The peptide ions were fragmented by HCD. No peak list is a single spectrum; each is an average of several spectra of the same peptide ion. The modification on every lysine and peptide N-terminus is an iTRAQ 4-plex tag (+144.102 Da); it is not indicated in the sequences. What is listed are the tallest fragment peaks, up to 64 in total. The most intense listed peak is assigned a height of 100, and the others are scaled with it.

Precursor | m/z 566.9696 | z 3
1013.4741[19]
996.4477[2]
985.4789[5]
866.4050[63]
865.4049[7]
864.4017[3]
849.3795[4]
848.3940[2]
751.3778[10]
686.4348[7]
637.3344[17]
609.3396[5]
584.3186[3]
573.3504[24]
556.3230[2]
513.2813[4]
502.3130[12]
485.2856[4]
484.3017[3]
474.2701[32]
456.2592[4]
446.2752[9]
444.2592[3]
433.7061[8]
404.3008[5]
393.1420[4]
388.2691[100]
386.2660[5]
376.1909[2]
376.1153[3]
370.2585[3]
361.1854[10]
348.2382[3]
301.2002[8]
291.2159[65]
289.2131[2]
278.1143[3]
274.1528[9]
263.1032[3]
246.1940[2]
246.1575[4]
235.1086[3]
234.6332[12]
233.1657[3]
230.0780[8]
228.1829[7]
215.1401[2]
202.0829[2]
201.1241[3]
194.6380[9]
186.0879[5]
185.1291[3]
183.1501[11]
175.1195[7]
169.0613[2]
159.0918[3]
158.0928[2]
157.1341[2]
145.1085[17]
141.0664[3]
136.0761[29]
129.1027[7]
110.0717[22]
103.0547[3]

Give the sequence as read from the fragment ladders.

Precursor: m/z 566.9696; charge: 3+; neutral mass: 1697.887 Da.

y ions, from the C-terminus, starting at water plus a proton (19.018):
y1 291.2159: +272.1981 = K(+144.10)
y2 388.2691: +97.0532 = P
y3 502.3130: +114.0439 = N
y4 573.3504: +71.0374 = A
y5 686.4348: +113.0844 = L/I
Going from the last y ion to the whole peptide (MH+): 1012.46 = a gap (residues unknown)

b ions: N-terminus first, starting mass one proton (1.007):
b1 274.1528: +273.1455 = E with the terminal +144.10
b2 361.1854: +87.0326 = S
b3 474.2701: +113.0847 = L/I
b4 637.3344: +163.0643 = Y
b5 751.3778: +114.0434 = N
b6 866.4050: +115.0272 = D
b7 1013.4741: +147.0691 = F

The peptide comes out as ESLYNDFIANPK, calculated mass 1697.887 Da. Caveat: nothing in these steps tells L from I.

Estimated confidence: 99%
Matched peaks: imm(Y) 136.0761, cleaved tag 145.1085, internal IA-CO 157.1341, internal AN-CO 158.0928, internal IA 185.1291, internal AN 186.0879, y(2)++ 194.6380, internal SL 201.1241, internal ND-CO 202.0829, internal ND 230.0780, internal DF-CO 235.1086, a(1) 246.1575, internal DF 263.1032, b(1) 274.1528, internal YN 278.1143, y(1) 291.2159, b(2) 361.1854, y(2)-H2O 370.2585, internal DFI 376.1909, y(2) 388.2691, internal YND 393.1420, a(3) 446.2752, b(3)-H2O 456.2592, b(3) 474.2701, y(3)-H2O 484.3017, y(3)-NH3 485.2856, y(3) 502.3130, y(4)-NH3 556.3230, y(4) 573.3504, a(4) 609.3396, b(4) 637.3344, y(5) 686.4348, b(5) 751.3778, b(6)-H2O 848.3940, b(6)-NH3 849.3795, b(6) 866.4050, a(7) 985.4789, b(7)-NH3 996.4477, b(7) 1013.4741